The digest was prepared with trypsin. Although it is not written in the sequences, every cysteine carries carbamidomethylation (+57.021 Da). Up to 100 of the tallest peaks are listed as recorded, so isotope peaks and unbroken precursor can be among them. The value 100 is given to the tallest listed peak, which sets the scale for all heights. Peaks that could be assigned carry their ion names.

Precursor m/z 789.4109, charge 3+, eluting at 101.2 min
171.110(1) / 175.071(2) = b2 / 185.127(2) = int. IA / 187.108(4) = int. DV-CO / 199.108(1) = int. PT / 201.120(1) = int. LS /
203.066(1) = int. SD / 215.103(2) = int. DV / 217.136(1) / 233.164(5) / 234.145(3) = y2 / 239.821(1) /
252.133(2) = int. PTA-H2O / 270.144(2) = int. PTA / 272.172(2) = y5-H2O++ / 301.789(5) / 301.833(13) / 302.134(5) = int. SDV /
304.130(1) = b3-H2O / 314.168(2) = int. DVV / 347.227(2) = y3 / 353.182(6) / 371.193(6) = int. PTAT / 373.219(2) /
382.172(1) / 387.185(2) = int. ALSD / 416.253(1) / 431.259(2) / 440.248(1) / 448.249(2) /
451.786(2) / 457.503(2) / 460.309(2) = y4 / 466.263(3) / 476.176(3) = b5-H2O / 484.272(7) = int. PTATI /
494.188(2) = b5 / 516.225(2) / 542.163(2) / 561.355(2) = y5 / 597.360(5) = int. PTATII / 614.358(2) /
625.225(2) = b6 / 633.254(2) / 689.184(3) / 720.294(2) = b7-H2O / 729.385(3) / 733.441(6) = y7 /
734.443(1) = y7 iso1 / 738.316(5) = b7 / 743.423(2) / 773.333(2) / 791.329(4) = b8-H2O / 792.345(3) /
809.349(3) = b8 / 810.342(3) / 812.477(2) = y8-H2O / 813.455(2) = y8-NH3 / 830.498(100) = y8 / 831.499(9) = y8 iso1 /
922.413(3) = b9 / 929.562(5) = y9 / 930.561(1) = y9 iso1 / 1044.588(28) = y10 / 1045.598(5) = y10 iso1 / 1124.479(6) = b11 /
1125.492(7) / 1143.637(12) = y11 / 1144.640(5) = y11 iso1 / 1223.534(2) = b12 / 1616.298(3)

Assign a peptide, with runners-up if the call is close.
1. SSFGDMIALSDVVDVPTATIISK, 0.99